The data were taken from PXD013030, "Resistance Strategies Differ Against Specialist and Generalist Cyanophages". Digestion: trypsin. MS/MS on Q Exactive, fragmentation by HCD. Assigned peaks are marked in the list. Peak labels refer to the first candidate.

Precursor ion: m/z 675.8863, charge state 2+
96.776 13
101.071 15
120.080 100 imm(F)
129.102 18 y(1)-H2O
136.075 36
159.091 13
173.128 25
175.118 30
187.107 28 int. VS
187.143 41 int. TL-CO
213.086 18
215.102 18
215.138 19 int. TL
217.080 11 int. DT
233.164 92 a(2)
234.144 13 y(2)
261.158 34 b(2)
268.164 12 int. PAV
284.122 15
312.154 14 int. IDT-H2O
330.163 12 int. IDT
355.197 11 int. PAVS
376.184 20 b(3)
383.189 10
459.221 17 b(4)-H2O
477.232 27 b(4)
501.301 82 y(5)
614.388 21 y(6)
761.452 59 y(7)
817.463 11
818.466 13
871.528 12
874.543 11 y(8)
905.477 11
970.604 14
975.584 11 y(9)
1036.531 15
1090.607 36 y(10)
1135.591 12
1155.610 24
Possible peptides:
* FIDTLFIPAVSK, probability 99%
Calculated mass: 1349.7595 Da; Bond coverage: 7 of 11; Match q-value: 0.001; Peptide ends: one end was not made by the enzyme